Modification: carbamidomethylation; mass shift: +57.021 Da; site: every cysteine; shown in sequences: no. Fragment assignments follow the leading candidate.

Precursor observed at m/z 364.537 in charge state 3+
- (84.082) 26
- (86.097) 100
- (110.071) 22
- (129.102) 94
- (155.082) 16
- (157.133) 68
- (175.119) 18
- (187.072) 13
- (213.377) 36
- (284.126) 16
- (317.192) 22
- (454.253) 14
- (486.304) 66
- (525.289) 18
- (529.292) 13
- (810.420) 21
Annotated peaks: y1 +R (175.119); y3 +AA (317.192); y4 +H (454.253); y5 +A (525.289); y8 +GEV (810.420); a2 (157.133); PG internal (155.082); GE internal (187.072); PGE internal (284.126); immonium L/I (86.097); immonium H (110.071)
Ranked matches:
1) ALPGEVAHAAR: very strong, 99%
Theoretical neutral mass: 1090.5883 Da; Source protein: HTH luxR-type domain-containing protein (MLI01_23660, A0A4Y4B6N5); Order not shown by the fragments: A1-P3, G4-V6

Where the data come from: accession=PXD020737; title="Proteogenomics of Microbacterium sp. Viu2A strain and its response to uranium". Derived from Microbacterium sp. Recorded for this sample: strain: Viu2A. The proteins had been digested by trypsin. The peptides were measured on Q Exactive HF.